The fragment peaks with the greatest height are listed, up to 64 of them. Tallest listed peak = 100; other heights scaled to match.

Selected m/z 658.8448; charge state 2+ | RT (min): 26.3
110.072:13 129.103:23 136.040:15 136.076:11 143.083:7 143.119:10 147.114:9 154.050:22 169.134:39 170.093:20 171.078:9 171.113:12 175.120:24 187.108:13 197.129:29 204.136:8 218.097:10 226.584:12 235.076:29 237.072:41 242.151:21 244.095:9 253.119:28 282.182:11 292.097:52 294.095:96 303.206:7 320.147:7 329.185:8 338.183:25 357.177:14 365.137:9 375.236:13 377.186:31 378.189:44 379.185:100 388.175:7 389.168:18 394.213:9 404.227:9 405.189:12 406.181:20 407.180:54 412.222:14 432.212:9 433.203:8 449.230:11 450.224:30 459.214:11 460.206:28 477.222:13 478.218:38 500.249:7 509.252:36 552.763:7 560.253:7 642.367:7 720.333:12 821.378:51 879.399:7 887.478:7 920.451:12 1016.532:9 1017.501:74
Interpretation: VSIPVTSNDASAR 99%
PTMs: none; Chemical formula: C54H93N17O21; Bonds covered: 7 of 12; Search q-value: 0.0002; Residues whose order the peaks leave open: V1-S2, S7-D9, A10-A12
Fragment annotation: y(1)+ at 175.120, y(4)+ at 404.227, y(7)+ at 720.333, y(8)+ at 821.378, y(9)+ at 920.451, y(10)+ at 1017.501, y(10)++ at 509.252, b(2)+ at 187.108, y(10)-H2O++ at 500.249, b(3)-H2O+ at 282.182

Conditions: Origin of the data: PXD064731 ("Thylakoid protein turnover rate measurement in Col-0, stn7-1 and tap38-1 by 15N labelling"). Derived from Arabidopsis thaliana. Sample conditions: strain: Col-0; genotype: wild type; treatment: 15N metabolic labelling. The protein sample was treated with trypsin for digestion. Acquisition details: instrument Orbitrap Exploris 240, fragmentation HCD.